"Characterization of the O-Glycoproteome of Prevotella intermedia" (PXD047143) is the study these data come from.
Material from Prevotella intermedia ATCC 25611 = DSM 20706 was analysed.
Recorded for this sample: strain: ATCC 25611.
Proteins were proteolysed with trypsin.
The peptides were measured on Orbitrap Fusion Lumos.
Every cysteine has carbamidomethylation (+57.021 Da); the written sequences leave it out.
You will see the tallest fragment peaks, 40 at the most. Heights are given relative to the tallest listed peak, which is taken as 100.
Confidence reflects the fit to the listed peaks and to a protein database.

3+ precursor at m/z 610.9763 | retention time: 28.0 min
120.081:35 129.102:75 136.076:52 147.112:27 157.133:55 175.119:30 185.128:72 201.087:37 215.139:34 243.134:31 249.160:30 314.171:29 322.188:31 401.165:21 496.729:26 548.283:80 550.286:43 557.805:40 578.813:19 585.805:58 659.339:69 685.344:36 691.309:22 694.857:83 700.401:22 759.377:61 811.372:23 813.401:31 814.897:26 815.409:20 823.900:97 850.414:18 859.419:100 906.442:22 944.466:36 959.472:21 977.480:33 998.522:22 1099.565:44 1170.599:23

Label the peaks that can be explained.
ion	m/z
imm(F)	120.081
a2	157.133
y1	175.119
b2	185.128
internal AE	201.087
b3	314.171
y2	322.188
internal AEEA	401.165
y4	548.283
y9++	550.286
y10++	585.805
y11++	659.339
y5	685.344
y12++	694.857
y13++	759.377
y6	813.401
y14-H2O++	814.897
y14++	823.900
y15-H2O++	850.414
y15++	859.419
y8	998.522
y9	1099.565
y10	1170.599

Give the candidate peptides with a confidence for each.
IAEEAFATGKQHPEFR
Match probability: 99%
Lower-ranked matches: n/a

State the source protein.
Large ribosomal subunit protein bL19 (rplS, A0A0S3UJ76), residues 6 to 21.